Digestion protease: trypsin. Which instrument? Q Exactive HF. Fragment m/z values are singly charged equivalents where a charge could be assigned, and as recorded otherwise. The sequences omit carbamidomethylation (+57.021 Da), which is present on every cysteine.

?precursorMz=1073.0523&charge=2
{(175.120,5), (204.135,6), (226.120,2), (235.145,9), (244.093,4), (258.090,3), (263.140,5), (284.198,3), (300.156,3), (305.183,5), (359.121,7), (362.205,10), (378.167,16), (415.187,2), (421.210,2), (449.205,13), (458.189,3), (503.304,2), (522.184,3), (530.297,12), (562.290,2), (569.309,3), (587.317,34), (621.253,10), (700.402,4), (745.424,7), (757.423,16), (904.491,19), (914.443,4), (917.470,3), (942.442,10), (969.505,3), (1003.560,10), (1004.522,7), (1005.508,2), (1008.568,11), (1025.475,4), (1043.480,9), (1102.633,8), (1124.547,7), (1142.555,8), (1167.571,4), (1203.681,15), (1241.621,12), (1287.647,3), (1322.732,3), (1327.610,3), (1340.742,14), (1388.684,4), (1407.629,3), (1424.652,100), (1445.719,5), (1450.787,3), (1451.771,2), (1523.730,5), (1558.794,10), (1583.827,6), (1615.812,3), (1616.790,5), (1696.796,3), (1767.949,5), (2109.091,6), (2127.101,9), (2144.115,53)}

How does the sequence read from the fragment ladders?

The precursor m/z of 1073.0523 at charge 2+ translates to a neutral mass of 2144.090 Da.

Reading the y ions from the C-terminus, with water plus a proton (19.018) as the start:
y2 204.135: +185.117 = a gap, perhaps G + K
y3 305.183: +101.048 = T
y4 362.205: +57.022 = G
y6 530.297: +168.092 = a gap, perhaps A + P
y7 587.317: +57.020 = G
y8 700.402: +113.085 = L/I
y9 757.423: +57.021 = G
y10 904.491: +147.068 = F
y11 1003.560: +99.069 = V
y12 1102.633: +99.073 = V
y13 1203.681: +101.048 = T
y14 1340.742: +137.061 = H
y16 1583.827: +243.085 = a gap, perhaps D + Q, or E + N, or G + W
y18 1767.949: +184.122 = a gap, perhaps A + L/I
MH+ minus the last y ion: 377.15 = residues left unassigned

b ladder from the N-terminus, baseline proton = 1.007:
b2 263.140: +262.133 = a gap, perhaps V + Y
b3 378.167: +115.027 = D
b4 449.205: +71.038 = A
b5 562.290: +113.085 = L/I
b? 942.442: +380.152 = residues left unassigned
b? 1043.480: +101.038 = T
b? 1142.555: +99.075 = V
b? 1241.621: +99.066 = V
b? 1388.684: +147.063 = F
b? 1445.719: +57.035 = G
b? 1558.794: +113.075 = L/I
b? 1615.812: +57.018 = G

From these steps alone: <gap 262.133>DAL<gap 243.085>HTVVFGLG<gap 168.092>GT<gap 185.117>. L is written for L/I.

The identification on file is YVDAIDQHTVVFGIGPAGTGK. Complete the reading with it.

The gap of 262.133 is YV, calculated 262.132.
The gap of 243.085 is DQ, calculated 243.086.
The gap of 168.092 is PA, calculated 168.090.
The gap of 185.117 is GK, calculated 185.116.
The peptide's calculated mass is 2144.090 Da.

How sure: 99%
Matched peaks: y2 204.14; internal GPA 226.12; a2 235.15; internal DQ 244.09; b2 263.14; internal DAI 300.16; y3 305.18; y4 362.21; b3 378.17; internal DAID 415.19; a4 421.21; b4 449.21; y6 530.30; b5 562.29; y7-H2O 569.31; y7 587.32; y8 700.40; y9 757.42; y10 904.49; a8 914.44; b8 942.44; y11 1003.56; b9-H2O 1025.48; b9 1043.48; y12 1102.63; b10-H2O 1124.55; b10 1142.56; y13 1203.68; b11 1241.62; y14-H2O 1322.73; y14 1340.74; b12 1388.68; b13 1445.72; y15-H2O 1450.79; y15-NH3 1451.77; b14 1558.79; y16 1583.83; b15 1615.81; y18 1767.95